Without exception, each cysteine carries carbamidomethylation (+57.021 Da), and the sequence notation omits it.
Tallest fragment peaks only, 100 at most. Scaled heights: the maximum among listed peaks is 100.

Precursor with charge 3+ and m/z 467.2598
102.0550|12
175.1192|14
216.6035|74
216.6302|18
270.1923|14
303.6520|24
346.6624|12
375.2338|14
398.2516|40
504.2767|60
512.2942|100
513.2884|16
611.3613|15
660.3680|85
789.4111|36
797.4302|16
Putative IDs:
* RIQNVEGVEVTR (confidence 0.99)
Mods: none; Formula: C58H102N20O20; Calculated mass: 1398.7579 Da; Error: -0.3 ppm; Source protein: Glyceraldehyde-3-phosphate dehydrogenase (gapC, Q8DVV3); Residues: 20-31; Observed mass: 1398.758 Da; Residues whose order the peaks leave open: R1-I2, V10-T11
Matched peaks: 175.1192 = y1 +R | 375.2338 = y3 +VT | 504.2767 = y4 +E | 660.3680 = y6 +GV | 789.4111 = y7 +E | 270.1923 = b2 +RI | 398.2516 = b3 +Q | 512.2942 = b4 +N | 611.3613 = b5 +V | 797.4302 = b7 +EG | 102.0550 = imm. E

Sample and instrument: The sample comes from Streptococcus mutans serotype C. Conditions of this sample: material: cytoplasmic membrane; medium: Terleckyj defined medium; genotype: sfp deletion. Proteolysis was carried out with trypsin. Mass spectrometer used: Q Exactive HF.